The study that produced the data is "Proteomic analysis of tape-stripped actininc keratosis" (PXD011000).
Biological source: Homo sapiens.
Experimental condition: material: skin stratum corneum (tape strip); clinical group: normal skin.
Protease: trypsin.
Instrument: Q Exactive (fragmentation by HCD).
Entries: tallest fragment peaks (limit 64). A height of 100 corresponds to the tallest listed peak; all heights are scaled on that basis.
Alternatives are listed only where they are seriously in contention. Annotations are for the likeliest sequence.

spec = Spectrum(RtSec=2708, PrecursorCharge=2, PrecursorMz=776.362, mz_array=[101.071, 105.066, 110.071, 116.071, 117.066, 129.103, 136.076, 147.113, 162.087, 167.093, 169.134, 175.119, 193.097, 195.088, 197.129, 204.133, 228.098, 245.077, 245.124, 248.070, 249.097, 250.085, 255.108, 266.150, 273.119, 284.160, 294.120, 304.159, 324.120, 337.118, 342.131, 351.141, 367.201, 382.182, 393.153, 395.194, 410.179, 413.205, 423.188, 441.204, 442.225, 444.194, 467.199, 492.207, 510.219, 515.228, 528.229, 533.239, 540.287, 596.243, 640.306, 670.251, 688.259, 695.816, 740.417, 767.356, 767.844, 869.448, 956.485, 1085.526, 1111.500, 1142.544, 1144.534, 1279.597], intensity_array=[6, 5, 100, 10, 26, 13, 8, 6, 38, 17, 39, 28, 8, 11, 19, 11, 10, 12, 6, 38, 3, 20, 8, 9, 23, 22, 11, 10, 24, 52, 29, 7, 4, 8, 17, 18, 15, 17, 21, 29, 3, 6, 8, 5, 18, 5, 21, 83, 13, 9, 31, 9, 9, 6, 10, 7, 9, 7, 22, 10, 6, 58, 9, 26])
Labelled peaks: 175.119 [y1] | 304.159 [y2] | 540.287 [y4] | 869.448 [y7] | 956.485 [y8] | 1085.526 [y9] | 1142.544 [y10] | 1279.597 [y11] | 640.306 [y11++] | 273.119 [b2] | 410.179 [b3] | 467.199 [b4] | 596.243 [b5] | 1111.500 [b10] | 695.816 [y12-NH3++] | 255.108 [b2-H2O] | 393.153 [b3-NH3] | 117.066 [a1] | 245.124 [a2] | 382.182 [a3] | 767.356 [parent-H2O++] | 767.844 [parent-NH3++] | 167.093 [int(HG-CO)] | 195.088 [int(HG)] | 101.071 [Imm-Q] | 110.071 [Imm-H]
Proposed sequence: (cam)-SQHGESESIVHER
How sure: low, 60%
Neutral mass: 1550.709 Da